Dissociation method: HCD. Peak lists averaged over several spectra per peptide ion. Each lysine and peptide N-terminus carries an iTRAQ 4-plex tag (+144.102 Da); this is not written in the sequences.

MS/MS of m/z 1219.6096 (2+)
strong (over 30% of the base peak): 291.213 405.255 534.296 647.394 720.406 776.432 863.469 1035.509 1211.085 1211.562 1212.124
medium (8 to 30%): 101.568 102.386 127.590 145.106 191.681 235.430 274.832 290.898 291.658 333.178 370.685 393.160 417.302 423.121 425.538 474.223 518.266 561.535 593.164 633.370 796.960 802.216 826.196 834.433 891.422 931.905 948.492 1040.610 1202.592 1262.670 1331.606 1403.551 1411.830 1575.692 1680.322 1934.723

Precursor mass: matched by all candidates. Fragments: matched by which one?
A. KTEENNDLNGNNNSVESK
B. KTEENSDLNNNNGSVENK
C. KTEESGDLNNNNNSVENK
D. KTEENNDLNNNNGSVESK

Answer C: KTEESGDLNNNNNSVENK.

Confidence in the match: secure, 99%
Ions assigned: 145.106 [intact tag] | 291.213 [y1] | 405.255 [y2] | 417.302 [b1] | 534.296 [y3] | 633.370 [y4] | 647.394 [b3] | 720.406 [y5] | 776.432 [b4] | 834.433 [y6] | 863.469 [b5] | 948.492 [y7] | 1035.509 [b7] | 1211.085 [p-NH3++] | 1262.670 [b9]